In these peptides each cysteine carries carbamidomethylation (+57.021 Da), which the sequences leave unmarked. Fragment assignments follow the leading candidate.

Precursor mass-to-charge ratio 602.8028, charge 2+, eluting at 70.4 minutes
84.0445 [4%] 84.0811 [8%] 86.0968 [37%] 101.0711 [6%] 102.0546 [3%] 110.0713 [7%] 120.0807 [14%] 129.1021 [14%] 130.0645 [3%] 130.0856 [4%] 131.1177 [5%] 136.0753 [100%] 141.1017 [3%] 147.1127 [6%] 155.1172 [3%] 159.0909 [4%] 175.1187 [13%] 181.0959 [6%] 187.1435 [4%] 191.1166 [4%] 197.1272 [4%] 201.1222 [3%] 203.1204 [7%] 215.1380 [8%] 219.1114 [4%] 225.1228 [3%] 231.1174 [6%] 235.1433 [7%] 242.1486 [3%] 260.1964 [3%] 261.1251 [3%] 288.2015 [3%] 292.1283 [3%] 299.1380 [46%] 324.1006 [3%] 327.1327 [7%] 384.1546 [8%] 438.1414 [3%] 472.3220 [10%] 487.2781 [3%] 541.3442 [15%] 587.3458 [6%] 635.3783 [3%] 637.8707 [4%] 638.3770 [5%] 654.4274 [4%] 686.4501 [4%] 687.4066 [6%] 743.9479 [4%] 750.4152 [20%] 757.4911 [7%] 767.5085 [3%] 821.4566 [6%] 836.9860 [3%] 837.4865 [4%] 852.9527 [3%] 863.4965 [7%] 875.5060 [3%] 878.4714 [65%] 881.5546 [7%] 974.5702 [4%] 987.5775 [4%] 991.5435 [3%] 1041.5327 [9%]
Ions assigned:
imm L/I 86.0968
imm Y 136.0753
y(1) 175.1187
internal-YGA 292.1283
a(2) 299.1380
b(2) 327.1327
b(3) 384.1546
y(4) 472.3220
y(5) 587.3458
y(6) 750.4152
y(7) 821.4566
y(8) 878.4714
y(9) 1041.5327
Top hit: YYGAYDLLAR
Confidence: almost certain
Chemical formula: C57H81N13O16
Calculated monoisotopic mass: 1203.5924 Da
Error: -1.1 ppm
Cleavages seen: 7 of 9
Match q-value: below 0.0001

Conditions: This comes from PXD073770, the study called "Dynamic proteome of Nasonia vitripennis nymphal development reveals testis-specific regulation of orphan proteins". The sample derives from Nasonia vitripennis. The proteins underwent trypsin digestion. Data were collected on Q Exactive HF.